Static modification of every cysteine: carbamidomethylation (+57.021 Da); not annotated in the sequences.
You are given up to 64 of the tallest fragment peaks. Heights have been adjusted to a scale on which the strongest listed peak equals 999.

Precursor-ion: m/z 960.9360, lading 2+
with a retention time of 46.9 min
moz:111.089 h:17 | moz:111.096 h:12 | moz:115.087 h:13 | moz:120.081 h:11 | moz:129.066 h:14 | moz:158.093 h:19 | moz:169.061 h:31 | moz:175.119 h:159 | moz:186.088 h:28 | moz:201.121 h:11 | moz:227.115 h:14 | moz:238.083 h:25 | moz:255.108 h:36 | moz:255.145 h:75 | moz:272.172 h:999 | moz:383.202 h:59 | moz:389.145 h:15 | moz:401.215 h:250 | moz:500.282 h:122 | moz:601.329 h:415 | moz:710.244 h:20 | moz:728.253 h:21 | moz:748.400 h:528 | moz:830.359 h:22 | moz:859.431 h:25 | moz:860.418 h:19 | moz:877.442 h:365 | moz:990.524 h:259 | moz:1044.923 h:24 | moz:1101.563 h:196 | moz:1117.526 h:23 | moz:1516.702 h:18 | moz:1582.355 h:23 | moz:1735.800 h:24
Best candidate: (-17.03)-QCLDSTDQLEFTVEPR - very strong
Molecular formula: C81H125N21O31S; Precursor mass error: +0.2 ppm; Species: Homo sapiens; Observed mass: 1919.857 Da; Order not fixed by the main ion series: Q1-Q8
Assigned peaks: {"imm. F": 120.081, "y1-NH3": 158.093, "y1": 175.119, "y2-NH3": 255.145, "y2": 272.172, "y3-H2O": 383.202, "y3": 401.215, "y4": 500.282, "y5": 601.329, "y6": 748.400, "y7-H2O": 859.431, "y7-NH3": 860.418, "y7": 877.442, "y8": 990.524, "y9-NH3": 1101.563}

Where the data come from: The sample originates from Homo sapiens. The data were collected using HCD fragmentation.